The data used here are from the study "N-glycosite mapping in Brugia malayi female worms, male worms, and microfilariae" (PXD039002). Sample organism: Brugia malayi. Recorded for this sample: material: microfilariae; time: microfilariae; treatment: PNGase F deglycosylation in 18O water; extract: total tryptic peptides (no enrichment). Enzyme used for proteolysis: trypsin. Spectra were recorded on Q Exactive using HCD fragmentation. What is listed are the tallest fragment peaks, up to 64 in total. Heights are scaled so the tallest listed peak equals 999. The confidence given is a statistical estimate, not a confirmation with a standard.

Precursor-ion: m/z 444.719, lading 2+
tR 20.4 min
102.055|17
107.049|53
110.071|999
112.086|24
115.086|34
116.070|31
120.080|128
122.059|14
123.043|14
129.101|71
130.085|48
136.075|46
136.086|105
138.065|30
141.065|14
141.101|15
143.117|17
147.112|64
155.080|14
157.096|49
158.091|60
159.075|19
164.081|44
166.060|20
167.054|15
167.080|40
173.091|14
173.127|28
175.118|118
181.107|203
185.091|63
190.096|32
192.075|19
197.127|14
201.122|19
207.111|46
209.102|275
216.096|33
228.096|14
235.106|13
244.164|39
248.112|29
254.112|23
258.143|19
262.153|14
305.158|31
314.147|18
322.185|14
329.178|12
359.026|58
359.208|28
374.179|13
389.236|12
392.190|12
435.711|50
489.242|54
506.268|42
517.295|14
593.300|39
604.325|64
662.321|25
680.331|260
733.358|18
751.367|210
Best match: HASSPSFR
Confidence: near certain, 99%
Also possible: none close
Chemical formula: C38H57N13O12; Calculated mass: 887.4250 Da; Share of listed intensity explained: 71%; Backbone bonds with an ion: 6 of 7; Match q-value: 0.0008; Measured neutral mass: 887.423 Da; Residues the ladder does not order: P5-S6
What each peak is:
imm H	110.07
imm R-NH3	112.09
imm F	120.08
internal AS-H2O	141.07
internal SP-CO	157.10
y1-NH3	158.09
internal AS	159.08
internal SP-H2O	167.08
y1	175.12
a2	181.11
internal SP	185.09
internal SF-CO	207.11
b2	209.10
internal SF	235.11
y2-NH3	305.16
y2	322.19
y3-NH3	392.19
precursor-H2O++	435.71
y4-NH3	489.24
y4	506.27
y5	593.30
y6-H2O	662.32
y6	680.33
y7-H2O	733.36
y7	751.37